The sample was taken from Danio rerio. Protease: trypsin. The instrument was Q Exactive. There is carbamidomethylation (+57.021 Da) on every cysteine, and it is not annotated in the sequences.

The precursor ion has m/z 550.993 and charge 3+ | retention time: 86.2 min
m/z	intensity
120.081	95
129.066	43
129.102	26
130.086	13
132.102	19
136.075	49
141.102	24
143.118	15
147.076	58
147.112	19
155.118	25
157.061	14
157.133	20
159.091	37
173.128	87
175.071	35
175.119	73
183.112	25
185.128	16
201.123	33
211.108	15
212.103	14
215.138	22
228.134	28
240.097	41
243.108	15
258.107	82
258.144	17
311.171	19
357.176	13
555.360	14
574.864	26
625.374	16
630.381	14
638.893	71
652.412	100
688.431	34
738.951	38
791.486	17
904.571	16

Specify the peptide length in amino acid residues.
Its length is 15 residues.

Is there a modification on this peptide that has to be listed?
No.

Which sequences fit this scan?
#1 SSTVQNLLRPPIVAR, 0.99

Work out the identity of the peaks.
  147.08 a2
  157.06 b2-H2O
  173.13 internal TV-CO
  175.07 b2
  175.12 y1
  183.11 internal TV-H2O
  201.12 internal TV
  228.13 internal VQ
  243.11 internal QN
  258.11 b3-H2O
  357.18 b4-H2O
  555.36 y5
  574.86 y10^2+
  630.38 y11-NH3^2+
  638.89 y11^2+
  652.41 y6
  688.43 y12^2+
  738.95 y13^2+
  791.49 y7-NH3
  904.57 y8-NH3

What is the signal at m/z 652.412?
Assignment for m/z 652.412: y6, i.e. the last 6 residues (PPIVAR), charge 1+.

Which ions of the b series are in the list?
b2.

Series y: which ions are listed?
y1, y5, y6, y10, y11, y12 and y13.